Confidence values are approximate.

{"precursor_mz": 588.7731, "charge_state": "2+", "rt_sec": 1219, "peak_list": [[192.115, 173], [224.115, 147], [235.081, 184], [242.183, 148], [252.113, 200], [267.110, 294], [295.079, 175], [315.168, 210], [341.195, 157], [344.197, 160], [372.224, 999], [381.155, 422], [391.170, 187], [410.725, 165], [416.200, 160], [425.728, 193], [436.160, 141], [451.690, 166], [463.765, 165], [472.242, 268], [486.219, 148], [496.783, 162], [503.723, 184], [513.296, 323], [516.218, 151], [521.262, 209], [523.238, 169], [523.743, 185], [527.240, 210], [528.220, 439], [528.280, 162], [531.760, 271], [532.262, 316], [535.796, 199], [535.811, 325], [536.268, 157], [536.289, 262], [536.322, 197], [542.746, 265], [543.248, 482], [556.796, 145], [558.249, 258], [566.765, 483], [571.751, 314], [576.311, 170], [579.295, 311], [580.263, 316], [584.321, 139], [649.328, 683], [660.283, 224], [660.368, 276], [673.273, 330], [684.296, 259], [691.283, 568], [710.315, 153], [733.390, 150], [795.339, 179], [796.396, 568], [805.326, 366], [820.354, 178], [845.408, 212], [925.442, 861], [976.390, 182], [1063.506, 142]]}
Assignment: (+57.02)-GHEFYNPQK - 0.80 or GH(+57.02)EFYNPQK - 0.05
Same sequence; the site is what is uncertain.
Taxon: Homo sapiens | Neutral mass: 1175.532 Da
Ions assigned, taking the likeliest candidate:
372.224  y3
649.328  y5
796.396  y6
925.442  y7
531.760  y8²⁺
252.113  b2
381.155  b3
528.220  b4
691.283  b5
805.326  b6
451.690  b7²⁺
523.238  y8-NH3²⁺
673.273  b5-H2O
224.115  a2
580.263  prec-NH3²⁺
523.743  y8-NH3²⁺ iso1
532.262  y8²⁺ iso1

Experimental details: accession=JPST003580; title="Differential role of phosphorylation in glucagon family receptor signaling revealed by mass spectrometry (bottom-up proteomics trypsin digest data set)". The sample comes from Homo sapiens. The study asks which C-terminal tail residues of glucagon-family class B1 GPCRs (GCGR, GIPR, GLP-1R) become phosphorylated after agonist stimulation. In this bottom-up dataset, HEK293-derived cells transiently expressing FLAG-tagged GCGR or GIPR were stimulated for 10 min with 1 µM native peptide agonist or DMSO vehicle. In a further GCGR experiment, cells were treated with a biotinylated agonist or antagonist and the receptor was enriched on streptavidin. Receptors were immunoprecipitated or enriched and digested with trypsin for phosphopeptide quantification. The sample: strain: FreeStyle 293-F; material: cells; treatment: vehicle (DMSO); time: 10 min. Peptides were produced with trypsin as the protease.